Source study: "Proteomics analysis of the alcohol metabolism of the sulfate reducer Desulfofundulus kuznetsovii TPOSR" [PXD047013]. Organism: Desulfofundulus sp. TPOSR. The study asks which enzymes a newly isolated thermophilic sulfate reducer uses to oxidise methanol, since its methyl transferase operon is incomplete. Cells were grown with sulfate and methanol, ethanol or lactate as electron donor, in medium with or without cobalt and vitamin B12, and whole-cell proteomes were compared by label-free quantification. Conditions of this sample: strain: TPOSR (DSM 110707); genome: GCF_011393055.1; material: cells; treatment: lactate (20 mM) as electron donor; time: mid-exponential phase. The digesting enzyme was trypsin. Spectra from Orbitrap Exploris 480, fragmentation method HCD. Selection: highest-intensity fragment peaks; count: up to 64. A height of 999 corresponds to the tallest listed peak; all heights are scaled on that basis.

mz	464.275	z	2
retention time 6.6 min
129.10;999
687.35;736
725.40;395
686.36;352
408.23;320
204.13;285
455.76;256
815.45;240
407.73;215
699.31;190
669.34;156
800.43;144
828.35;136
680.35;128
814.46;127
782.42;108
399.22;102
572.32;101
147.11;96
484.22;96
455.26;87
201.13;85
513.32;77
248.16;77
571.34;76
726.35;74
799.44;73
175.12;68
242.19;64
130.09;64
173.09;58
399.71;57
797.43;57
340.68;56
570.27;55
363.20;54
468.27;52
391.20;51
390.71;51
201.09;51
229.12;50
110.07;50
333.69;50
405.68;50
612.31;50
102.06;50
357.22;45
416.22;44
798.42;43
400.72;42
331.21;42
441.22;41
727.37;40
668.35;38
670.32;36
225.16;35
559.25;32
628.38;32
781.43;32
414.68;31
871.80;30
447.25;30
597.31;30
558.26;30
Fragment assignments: 129.10 -> y1-H2O+, 130.09 -> y1-NH3+, 147.11 -> y1+, 204.13 -> y2+, 225.16 -> b2-NH3+, 242.19 -> b2+, 357.22 -> b3+, 399.22 -> y7-NH3++, 407.73 -> y7++, 455.26 -> precursor-H2O++, 455.76 -> precursor-NH3++, 513.32 -> b4+, 571.34 -> y5+, 668.35 -> y6-H2O+, 669.34 -> y6-NH3+, 686.36 -> y6+, 781.43 -> b7+, 797.43 -> y7-NH3+, 814.46 -> y7+
Candidate: LKDRPNGK - 0.99
Chemical formula: C39H70N14O12
Monoisotopic mass: 926.5298 Da
Intensity explained: 43%
Observed mass: 926.535 Da
Order taken from the database: P5-N6